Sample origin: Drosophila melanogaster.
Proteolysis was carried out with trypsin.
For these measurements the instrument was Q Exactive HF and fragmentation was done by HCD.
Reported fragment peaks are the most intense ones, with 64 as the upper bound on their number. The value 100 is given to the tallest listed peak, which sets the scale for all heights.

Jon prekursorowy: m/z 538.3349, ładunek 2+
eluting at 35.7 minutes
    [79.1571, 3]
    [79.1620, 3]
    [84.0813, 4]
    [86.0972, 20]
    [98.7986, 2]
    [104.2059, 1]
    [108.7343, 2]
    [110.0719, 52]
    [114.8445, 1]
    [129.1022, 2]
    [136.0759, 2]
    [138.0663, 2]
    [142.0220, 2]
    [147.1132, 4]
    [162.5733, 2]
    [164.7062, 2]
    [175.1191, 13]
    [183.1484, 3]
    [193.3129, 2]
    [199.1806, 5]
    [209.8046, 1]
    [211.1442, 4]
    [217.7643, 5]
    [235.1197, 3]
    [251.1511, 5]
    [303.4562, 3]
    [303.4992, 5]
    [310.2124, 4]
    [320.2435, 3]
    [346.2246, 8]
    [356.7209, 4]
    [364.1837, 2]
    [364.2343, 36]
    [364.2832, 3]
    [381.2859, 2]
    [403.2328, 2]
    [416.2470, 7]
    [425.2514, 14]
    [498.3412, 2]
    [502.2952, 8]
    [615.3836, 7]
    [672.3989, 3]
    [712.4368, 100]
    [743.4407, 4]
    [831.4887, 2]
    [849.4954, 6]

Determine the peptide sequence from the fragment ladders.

For precursor m/z 538.3349 and charge 2+: neutral mass 1074.655 Da.

y series read C-terminus first; origin at water plus a proton (19.018):
y1 175.1191: +156.1013 = R
y3 403.2328: +228.1137 = a gap (could be D + L/I, or E + V, in either order)
y4 502.2952: +99.0624 = V
y5 615.3836: +113.0884 = L/I
y6 712.4368: +97.0532 = P
y7 849.4954: +137.0586 = H
Delta (MH+ - last y): 226.17 = tentatively L/I + L/I

What the steps support is <gap 226.17>HPLV<gap 228.1137>R; they leave the rest open. Mass does not tell L from I, so L stands for either.

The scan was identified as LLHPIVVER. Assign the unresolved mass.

226.17: LL, 226.168 by calculation
228.1137: VE, 228.111 by calculation
Peptide mass: 1074.655 Da (calculated).

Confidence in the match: almost certain
Fragment ions:
86.0972 → immonium L/I
110.0719 → immonium H
175.1191 → y1
183.1484 → internal PI-28
199.1806 → a2
211.1442 → internal PI
235.1197 → internal HP
251.1511 → internal LH
310.2124 → internal PIV
346.2246 → b3-18
356.7209 → y6^2+
364.2343 → b3
403.2328 → y3
416.2470 → y7-18^2+
425.2514 → y7^2+
502.2952 → y4
615.3836 → y5
712.4368 → y6
831.4887 → y7-18
849.4954 → y7